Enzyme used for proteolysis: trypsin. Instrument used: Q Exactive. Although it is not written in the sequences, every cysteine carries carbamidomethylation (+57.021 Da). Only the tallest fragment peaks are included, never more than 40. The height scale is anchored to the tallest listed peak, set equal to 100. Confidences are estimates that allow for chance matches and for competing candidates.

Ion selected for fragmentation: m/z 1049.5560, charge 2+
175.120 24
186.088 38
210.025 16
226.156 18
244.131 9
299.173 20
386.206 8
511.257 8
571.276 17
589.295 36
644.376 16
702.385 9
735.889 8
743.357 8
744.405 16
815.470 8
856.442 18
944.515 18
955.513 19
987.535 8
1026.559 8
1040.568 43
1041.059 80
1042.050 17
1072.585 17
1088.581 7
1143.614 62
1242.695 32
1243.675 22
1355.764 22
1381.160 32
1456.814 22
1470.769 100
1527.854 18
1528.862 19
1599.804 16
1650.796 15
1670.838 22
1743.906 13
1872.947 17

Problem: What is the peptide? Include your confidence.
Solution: KPETDATLVAQSIAQQLER - 98%

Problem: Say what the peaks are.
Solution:
1041.059 → precursor-NH3 2+
1143.614 → y10
1040.568 → precursor-H2O 2+
1242.695 → y11
175.120 → y1
1355.764 → y12
1456.814 → y13
299.173 → int VAQ
1528.862 → y14 isotope
955.513 → b9
226.156 → b2
944.515 → y8
856.442 → b8
1527.854 → y14
1072.585 → y9
571.276 → b5
1872.947 → y17
744.405 → y6
1743.906 → y16
1026.559 → b10
743.357 → b7
386.206 → int VAQS

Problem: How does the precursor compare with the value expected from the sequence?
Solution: Calculated m/z: 1049.5606; error: -4.4 ppm.

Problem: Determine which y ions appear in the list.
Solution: y1, y6, y8, y9, y10, y11, y12, y13, y14, y16 and y17.

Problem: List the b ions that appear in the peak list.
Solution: b2, b5, b7, b8, b9 and b10.

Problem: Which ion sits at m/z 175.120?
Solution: The peak at m/z 175.120 belongs to y1, i.e. the last residue (R), charge 1+.